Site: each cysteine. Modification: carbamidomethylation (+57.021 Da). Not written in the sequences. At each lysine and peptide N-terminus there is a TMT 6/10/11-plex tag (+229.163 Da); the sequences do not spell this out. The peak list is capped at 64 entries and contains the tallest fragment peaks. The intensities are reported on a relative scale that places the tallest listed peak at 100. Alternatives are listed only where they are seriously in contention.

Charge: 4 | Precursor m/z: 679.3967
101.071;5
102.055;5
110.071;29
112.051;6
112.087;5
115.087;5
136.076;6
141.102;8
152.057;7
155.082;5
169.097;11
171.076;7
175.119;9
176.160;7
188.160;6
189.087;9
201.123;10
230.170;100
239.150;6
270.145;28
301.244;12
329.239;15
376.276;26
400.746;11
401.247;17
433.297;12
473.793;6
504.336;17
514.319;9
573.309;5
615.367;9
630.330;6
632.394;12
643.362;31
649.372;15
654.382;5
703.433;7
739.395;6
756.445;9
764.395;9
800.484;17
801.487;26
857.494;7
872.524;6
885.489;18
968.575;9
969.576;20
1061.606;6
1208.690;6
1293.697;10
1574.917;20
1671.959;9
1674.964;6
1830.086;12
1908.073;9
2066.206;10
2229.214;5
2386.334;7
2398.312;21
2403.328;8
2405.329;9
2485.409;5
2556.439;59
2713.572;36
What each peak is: cleaved tag 230.170 | b4 643.362 | y1 376.276 | y11 1574.917 | b6 885.489 | y4 649.372 | b1 329.239 | a1 301.244 | y13 1830.086 | y2 433.297 | b15 2066.206 | a4 615.367 | b5 756.445 | y5 764.395 | b3 514.319 | y18 2386.334 | y12-NH3++ 857.494 | y7 1208.690 | y8++ 654.382 | imm(Q) 101.071 | imm(R-NH3) 112.087 | imm(E) 102.055
Peptide candidates:
1. VGQEIEVRPGIVSKDSEGK: very high, 99%
Modified residues: only the fixed ones
Formula: C110[13C]12H207N28[15N]3O37
Theoretical neutral mass: 2713.5583 Da
Matched intensity: 40%
Bond coverage: 12 of 18
Protein: Eukaryotic translation initiation factor 2 subunit 3 (EIF2S3, P41091)
Species: Homo sapiens
Precursor neutral mass: 2713.558 Da
Stretches of unproven order: G2-Q3, V7-R8, P9-I11, S13-K14, S16-E17

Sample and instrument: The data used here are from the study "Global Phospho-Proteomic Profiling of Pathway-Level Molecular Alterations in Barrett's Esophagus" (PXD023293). Taxon: Homo sapiens. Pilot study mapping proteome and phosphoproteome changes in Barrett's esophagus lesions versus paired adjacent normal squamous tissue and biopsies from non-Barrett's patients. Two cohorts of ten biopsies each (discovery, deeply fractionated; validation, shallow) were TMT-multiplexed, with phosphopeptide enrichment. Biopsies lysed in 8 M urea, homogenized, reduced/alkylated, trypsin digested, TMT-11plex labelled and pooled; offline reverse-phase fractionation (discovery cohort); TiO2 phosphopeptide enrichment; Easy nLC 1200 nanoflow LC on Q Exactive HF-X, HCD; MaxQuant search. Conditions of this sample: material: esophageal biopsy; multiplexed: Barrett's esophagus, paired adjacent normal and non-Barrett's control biopsies. Peptides were generated by digestion with trypsin. For these measurements the instrument was Q Exactive HF-X. Charge deconvolution was applied to those fragments whose charge was readable.